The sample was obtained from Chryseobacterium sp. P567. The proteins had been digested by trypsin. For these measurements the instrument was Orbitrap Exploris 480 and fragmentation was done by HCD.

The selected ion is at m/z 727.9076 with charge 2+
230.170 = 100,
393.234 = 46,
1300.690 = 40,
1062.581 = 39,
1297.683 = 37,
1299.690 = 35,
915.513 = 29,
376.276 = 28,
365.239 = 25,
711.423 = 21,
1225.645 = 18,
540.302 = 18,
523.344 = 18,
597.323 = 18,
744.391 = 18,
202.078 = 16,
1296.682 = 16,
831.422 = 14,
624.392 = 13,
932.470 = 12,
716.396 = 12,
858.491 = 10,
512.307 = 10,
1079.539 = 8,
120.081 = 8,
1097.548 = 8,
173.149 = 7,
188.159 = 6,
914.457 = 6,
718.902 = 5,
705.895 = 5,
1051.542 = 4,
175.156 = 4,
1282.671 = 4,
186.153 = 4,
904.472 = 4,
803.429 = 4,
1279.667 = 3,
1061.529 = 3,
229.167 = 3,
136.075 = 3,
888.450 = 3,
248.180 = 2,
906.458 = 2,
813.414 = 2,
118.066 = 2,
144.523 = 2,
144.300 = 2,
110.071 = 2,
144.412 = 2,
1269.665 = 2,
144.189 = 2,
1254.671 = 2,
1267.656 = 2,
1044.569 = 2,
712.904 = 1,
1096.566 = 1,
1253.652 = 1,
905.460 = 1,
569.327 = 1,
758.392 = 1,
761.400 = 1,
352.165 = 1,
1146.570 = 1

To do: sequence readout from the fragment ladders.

Charge 2+ and m/z 727.9076 put the neutral mass of the precursor at 1453.801 Da.

From the C-terminus, the y series, with water plus one proton (19.018) as its origin:
y1 376.276: +357.258 = K(+229.16)
y2 523.344: +147.068 = F
y3 624.392: +101.048 = T
y4 711.423: +87.031 = S
y5 858.491: +147.068 = F
y6 915.513: +57.022 = G
y7 1062.581: +147.068 = F
Remaining mass between the last y ion and MH+: 392.23 = Y with the terminal +229.16

b series, N-terminal residue first, counted from a proton (1.007):
b1 393.234: +392.227 = Y with the terminal +229.16
b2 540.302: +147.068 = F
b3 597.323: +57.021 = G
b4 744.391: +147.068 = F
b5 831.422: +87.031 = S
b6 932.470: +101.048 = T
b7 1079.539: +147.069 = F
Delta (MH+ - H2O - last b): 357.26 = K(+229.16)

This spectrum was matched to [TMT6plex]-YFGFSTFK[TMT6plex], which has a computed mass of 1453.801 Da.

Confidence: confident
Ions assigned: 376.276: y1, 523.344: y2, 624.392: y3, 711.423: y4, 858.491: y5, 915.513: y6, 1062.581: y7, 393.234: b1, 540.302: b2, 597.323: b3, 744.391: b4, 831.422: b5, 932.470: b6, 1079.539: b7, 1044.569: y7-H2O, 813.414: b5-H2O, 914.457: b6-H2O, 1061.529: b7-H2O, 365.239: a1, 512.307: a2, 569.327: a3, 716.396: a4, 803.429: a5, 904.472: a6, 1051.542: a7, 718.902: precursor-H2O²⁺, 352.165: FGF internal, 120.081: immonium F, 136.075: immonium Y, 230.170: cleaved tag